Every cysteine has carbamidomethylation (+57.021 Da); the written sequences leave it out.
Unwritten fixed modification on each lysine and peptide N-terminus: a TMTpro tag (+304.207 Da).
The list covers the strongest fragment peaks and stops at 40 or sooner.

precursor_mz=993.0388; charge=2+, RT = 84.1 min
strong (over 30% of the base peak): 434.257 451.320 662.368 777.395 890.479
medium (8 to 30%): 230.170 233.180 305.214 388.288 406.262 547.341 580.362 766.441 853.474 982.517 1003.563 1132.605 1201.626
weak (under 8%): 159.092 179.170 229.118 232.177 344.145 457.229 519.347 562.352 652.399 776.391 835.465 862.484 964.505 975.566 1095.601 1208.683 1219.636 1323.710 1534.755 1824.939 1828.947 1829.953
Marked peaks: y1 (451.320) | y2 (580.362) | y3 (766.441) | y4 (853.474) | y5 (982.517) | y6 (1095.601) | y7 (1208.683) | y8 (1323.710) | b1 (434.257) | b2 (547.341) | b3 (662.368) | b4 (777.395) | b5 (890.479) | b6 (1003.563) | b7 (1132.605) | b8 (1219.636) | b10 (1534.755) | y2-H2O (562.352) | y4-H2O (835.465) | y5-H2O (964.505) | b8-H2O (1201.626) | a1 (406.262) | a2 (519.347) | a5 (862.484) | a6 (975.566) | int(LD) (229.118) | int(LDD) (344.145) | int(LDDL) (457.229) | immonium W (159.092) | whole tag (305.214)
Call: ELDDLIESWEK
Confidence in the match: secure, 99%
Chemical formula: C77[13C]14H143N15[15N]4O29; Matched intensity: 87%; Bonds covered: 10 of 10; Protein: Golgin subfamily A member 4 (Golga4, Q5U4E6); Residues: 1080-1090; Residues the ladder does not order: none

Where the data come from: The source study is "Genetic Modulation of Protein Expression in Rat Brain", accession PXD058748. Organism(s): Rattus norvegicus. Sample conditions: material: whole brain. Protein cleavage by trypsin. The measurements used Orbitrap Fusion as the mass spectrometer and HCD for fragmentation.